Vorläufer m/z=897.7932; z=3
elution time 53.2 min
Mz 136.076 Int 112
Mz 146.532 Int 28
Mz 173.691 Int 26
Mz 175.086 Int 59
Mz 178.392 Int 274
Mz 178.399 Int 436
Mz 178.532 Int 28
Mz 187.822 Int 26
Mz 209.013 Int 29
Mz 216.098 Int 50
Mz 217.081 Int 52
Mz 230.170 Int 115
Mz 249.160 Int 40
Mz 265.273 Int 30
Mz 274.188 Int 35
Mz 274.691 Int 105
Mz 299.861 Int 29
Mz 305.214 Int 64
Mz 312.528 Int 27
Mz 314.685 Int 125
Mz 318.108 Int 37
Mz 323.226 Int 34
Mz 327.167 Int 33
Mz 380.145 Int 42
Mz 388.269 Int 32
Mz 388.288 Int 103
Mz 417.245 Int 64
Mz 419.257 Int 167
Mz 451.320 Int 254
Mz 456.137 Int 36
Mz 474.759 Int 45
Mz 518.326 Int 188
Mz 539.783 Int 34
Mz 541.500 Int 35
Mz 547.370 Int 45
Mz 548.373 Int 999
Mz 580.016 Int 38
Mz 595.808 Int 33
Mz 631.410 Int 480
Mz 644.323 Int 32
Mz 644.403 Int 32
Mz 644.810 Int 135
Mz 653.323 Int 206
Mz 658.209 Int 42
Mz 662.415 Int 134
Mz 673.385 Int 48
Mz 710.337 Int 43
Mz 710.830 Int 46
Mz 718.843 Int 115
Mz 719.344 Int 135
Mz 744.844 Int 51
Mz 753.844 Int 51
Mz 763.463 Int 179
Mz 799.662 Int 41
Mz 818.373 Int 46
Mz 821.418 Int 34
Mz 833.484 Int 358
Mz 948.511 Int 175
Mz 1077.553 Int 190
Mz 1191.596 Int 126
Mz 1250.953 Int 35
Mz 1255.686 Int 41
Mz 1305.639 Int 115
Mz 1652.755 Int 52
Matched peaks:
y1 451.320
y2 548.373
y2++ 274.691
y3 662.415
y4 763.463
y8 1255.686
b1 419.257
b2 518.326
b3 631.410
b4 833.484
b5 948.511
b6 1077.553
b7 1191.596
b8 1305.639
b11 1652.755
y3-H2O 644.403
internal-TN 216.098
internal-SE 217.081
internal-W[Oxidation]D 318.108
internal-SEY 380.145
imm. Y 136.076
intact tag 305.214
Best match: [TMTpro]-NVLW[Oxidation]DENNMSEYLTNPK[TMTpro], probability 99%
PTMs: a TMTpro tag on the N-terminus, oxidation on W4 and a TMTpro tag on K17
Chemical formula: C106[13C]14H185N25[15N]4O38S
Calculated monoisotopic mass: 2690.3507 Da
Mass error: +2.6 ppm
Intensity explained: 58%
Organism: Saccharomyces cerevisiae
Order taken from the database: S10-E11, Y12-L13

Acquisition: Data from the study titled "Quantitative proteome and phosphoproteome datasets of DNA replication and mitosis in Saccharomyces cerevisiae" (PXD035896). This one is from Saccharomyces cerevisiae. Recorded for this sample: strain: W303; material: cells; genotype: wild type; medium: YEPD (yeast extract, peptone, glucose); method: TMT isobaric labelling. The protease used was trypsin. Tandem mass spectra were obtained by HCD.